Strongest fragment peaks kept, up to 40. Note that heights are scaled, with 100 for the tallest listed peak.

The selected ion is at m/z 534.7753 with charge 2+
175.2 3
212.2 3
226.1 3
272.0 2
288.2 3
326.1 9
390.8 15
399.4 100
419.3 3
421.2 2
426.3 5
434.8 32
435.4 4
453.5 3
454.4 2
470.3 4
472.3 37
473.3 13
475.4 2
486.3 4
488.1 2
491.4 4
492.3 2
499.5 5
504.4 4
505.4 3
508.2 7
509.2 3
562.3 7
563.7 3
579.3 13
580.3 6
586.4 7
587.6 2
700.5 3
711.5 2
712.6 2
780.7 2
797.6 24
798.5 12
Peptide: EAAPNNPSLR
Match probability: 0.99
Precursor mass error: +0.1 ppm
Cleavages seen: 8 of 9
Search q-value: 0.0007
Protein match: Peroxidase (LOC123147832, A0A3B6RHZ0)
Protein positions: 95-104
Order not fixed by the main ion series: P7-S8
Peak annotations:
ion	m/z
y7++	399.4
y4	472.3
y8++	434.8
y7	797.6
y4 isotope	473.3
b6-H2O	579.3
y7 isotope	798.5
y5	586.4
y9++	470.3
y6	700.5
y1	175.2
y2	288.2
y5 isotope	587.6

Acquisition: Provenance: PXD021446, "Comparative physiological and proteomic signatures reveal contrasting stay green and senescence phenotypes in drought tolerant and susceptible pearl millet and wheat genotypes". The study covers Triticum aestivum and [Pennisetum] glaucum subsp. monodii. Recorded for this sample: extract: total protein, SDS-PAGE pre-fractionated, in-gel tryptic digest. Cleaved with trypsin. How were the spectra acquired? On LTQ Orbitrap Elite, using CID. Low-resolution MS/MS; allow 0.5 m/z on fragment masses.